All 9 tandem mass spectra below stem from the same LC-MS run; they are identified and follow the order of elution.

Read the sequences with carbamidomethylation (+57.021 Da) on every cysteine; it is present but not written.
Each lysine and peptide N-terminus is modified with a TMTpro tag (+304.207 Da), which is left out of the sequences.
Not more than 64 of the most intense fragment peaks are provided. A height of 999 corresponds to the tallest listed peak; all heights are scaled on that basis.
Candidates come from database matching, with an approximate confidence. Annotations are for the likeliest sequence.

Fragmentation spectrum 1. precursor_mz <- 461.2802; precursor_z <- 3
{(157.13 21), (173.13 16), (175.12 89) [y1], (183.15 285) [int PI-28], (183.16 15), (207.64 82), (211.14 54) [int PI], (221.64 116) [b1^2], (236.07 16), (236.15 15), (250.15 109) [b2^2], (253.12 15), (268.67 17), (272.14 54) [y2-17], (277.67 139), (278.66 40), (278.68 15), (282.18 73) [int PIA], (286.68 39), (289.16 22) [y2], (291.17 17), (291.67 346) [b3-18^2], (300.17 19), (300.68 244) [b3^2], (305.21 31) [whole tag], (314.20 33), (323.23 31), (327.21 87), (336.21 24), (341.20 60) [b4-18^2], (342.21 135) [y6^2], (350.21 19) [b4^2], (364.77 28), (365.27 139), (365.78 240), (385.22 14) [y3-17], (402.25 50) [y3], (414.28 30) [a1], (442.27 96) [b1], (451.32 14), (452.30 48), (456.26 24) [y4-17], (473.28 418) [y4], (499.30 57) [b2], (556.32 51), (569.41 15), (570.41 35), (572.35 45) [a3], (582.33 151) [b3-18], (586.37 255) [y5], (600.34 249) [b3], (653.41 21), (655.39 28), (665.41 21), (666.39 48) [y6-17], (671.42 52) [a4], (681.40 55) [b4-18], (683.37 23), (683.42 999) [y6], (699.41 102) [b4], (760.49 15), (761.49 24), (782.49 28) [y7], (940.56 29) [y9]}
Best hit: HGTVPIAINR, firm, 99%

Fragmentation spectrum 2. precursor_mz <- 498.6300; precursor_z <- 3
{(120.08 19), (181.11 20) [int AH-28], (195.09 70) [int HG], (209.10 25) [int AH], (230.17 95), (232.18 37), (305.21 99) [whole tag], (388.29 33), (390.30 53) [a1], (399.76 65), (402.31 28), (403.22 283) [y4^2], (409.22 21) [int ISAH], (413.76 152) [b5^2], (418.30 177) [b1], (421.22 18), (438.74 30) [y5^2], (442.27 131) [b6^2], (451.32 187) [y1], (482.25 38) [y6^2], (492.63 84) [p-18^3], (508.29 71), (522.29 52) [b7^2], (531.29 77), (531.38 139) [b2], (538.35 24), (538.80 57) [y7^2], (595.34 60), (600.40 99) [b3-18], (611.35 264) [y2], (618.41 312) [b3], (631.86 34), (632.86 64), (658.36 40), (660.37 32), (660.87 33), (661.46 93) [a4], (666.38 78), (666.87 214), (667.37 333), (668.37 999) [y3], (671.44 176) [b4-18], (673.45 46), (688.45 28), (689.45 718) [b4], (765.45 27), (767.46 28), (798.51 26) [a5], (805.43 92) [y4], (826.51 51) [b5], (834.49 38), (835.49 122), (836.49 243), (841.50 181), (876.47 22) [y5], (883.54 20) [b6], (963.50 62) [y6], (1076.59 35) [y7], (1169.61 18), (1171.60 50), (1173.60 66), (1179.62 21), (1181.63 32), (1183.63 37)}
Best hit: IISAHGCK, firm, 99%

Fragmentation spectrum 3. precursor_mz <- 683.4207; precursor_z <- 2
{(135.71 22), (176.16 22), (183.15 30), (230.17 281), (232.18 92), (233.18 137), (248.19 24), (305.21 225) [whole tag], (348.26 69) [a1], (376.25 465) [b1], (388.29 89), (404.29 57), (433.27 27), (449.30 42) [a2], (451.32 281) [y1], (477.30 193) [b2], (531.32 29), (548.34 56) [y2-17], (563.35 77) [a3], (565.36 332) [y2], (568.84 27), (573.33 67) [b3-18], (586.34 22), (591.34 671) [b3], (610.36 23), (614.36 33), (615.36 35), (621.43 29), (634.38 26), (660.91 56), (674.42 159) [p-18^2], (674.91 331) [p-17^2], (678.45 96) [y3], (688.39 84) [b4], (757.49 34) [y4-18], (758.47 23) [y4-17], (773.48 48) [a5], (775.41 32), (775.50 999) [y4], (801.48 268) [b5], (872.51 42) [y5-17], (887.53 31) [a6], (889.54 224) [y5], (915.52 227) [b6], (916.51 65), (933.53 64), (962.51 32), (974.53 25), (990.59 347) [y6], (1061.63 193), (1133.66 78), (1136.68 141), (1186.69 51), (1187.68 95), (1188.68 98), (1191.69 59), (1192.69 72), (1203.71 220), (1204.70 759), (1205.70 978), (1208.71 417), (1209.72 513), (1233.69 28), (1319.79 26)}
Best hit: ATNPLNK, firm, 99%

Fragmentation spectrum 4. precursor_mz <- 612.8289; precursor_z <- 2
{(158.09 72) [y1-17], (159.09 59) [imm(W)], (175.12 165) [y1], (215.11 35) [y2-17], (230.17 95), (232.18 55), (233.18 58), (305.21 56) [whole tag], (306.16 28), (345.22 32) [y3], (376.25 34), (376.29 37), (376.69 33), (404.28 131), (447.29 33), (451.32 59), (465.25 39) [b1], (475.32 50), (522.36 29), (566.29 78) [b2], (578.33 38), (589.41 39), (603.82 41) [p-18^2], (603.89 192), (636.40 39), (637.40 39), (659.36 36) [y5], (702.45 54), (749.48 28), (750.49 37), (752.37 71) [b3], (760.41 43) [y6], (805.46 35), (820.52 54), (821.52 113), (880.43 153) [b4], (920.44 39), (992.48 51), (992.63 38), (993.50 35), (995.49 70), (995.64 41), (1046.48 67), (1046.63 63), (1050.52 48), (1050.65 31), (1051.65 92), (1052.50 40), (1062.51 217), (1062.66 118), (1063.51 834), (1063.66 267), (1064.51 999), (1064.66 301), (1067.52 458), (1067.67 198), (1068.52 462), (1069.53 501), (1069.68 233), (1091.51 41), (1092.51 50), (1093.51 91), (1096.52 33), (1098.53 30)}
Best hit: CTWQLGR, good, 90%

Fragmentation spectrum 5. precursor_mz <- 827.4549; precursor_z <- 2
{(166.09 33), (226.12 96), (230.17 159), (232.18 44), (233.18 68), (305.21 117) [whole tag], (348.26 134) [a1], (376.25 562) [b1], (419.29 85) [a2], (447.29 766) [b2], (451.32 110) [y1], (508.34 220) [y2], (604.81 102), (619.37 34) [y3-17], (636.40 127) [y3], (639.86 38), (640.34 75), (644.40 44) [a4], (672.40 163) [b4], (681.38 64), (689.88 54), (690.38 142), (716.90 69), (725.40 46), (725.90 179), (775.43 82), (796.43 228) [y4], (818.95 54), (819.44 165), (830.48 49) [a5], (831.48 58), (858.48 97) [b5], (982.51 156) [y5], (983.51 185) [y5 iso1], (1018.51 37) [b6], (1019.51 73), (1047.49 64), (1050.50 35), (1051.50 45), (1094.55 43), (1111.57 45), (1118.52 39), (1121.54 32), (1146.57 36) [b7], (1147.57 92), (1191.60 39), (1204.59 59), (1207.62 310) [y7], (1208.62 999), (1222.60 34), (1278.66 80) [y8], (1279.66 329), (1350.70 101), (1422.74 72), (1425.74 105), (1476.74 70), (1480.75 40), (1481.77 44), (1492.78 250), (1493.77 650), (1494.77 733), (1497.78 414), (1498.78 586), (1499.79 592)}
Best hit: AAPQWCQGK, firm, 99%

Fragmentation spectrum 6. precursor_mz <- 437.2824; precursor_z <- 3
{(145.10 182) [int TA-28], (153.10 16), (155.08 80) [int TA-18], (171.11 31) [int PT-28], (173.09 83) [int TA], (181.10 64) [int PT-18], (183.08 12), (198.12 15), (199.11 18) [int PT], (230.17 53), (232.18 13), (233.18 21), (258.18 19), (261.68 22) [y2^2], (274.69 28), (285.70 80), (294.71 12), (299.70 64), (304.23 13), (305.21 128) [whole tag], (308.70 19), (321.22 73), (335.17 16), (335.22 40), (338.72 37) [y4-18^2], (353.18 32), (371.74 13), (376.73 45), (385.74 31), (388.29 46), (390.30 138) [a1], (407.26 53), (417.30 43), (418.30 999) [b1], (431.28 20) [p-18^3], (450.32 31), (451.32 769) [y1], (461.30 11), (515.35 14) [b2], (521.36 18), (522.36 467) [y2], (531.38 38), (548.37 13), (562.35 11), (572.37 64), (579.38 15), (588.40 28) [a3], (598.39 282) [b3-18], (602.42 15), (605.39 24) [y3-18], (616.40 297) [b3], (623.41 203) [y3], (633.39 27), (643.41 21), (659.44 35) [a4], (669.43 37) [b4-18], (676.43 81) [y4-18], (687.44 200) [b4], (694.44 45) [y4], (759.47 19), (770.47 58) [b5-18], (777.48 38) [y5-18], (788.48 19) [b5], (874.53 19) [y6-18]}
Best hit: LPTATAK, firm, 99%

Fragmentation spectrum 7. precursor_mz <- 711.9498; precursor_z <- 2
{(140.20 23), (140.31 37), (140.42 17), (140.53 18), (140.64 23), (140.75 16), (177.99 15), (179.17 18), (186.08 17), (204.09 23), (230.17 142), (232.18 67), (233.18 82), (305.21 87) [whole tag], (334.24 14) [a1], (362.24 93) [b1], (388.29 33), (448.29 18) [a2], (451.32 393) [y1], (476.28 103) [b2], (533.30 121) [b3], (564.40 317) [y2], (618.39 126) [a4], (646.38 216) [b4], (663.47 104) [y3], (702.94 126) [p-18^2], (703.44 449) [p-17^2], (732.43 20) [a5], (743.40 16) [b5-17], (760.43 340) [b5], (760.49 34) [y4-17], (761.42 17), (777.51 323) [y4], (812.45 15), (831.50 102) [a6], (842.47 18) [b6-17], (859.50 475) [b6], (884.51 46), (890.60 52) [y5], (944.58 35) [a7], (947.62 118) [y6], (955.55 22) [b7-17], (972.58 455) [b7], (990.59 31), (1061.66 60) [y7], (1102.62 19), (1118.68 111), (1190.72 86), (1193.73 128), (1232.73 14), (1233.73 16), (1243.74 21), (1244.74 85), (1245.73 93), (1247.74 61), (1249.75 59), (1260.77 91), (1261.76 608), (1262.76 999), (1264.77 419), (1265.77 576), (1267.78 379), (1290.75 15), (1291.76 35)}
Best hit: GNGINVLK, firm, 99%

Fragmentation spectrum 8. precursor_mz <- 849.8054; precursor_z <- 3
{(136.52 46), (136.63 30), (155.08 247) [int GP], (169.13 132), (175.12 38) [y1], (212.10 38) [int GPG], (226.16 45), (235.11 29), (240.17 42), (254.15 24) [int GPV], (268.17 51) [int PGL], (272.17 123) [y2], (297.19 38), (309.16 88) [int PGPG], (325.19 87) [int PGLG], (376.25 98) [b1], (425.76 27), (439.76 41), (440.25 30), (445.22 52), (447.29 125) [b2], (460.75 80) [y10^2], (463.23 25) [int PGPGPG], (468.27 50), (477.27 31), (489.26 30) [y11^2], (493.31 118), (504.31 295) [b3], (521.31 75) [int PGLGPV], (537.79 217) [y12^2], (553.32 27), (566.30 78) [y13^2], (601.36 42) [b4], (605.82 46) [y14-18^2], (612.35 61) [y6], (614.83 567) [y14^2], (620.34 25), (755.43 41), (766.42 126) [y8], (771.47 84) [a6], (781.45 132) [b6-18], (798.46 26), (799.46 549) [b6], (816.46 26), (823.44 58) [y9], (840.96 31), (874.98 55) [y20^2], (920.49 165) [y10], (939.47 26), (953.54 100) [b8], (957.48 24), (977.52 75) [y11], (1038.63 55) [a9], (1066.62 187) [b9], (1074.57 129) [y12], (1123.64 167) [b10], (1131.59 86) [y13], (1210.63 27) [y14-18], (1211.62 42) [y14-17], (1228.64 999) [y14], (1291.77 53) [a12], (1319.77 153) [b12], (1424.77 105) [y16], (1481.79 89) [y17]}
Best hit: AAGPPTPGLGPVPGPGPGPGPGSVPR, firm, 99%

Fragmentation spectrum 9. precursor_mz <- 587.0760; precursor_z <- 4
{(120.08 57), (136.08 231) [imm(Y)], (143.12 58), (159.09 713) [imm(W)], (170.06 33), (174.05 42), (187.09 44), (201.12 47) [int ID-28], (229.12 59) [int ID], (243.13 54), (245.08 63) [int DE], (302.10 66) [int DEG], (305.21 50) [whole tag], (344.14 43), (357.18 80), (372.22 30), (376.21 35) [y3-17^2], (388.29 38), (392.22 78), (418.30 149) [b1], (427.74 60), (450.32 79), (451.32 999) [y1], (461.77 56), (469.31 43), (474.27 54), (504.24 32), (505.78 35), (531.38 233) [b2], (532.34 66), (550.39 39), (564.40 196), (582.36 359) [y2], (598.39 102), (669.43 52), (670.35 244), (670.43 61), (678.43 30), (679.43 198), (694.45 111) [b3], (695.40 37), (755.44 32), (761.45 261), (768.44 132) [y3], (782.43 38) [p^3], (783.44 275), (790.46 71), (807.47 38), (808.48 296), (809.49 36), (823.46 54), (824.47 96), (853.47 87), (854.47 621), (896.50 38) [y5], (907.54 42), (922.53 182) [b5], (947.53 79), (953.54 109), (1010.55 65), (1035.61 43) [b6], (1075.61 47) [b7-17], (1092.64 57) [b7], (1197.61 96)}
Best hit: IIYNNLGIDEGAWMK, firm, 99%

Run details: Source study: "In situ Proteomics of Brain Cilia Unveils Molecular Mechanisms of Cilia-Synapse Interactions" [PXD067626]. Source organism: Mus musculus. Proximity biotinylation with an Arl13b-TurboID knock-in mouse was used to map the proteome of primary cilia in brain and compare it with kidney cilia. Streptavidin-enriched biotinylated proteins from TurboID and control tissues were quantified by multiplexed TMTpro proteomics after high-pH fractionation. Sample details: extract: streptavidin-enriched biotinylated proteins; fraction: fraction 9. The proteins underwent trypsin digestion. The technique used to fragment the peptides was HCD.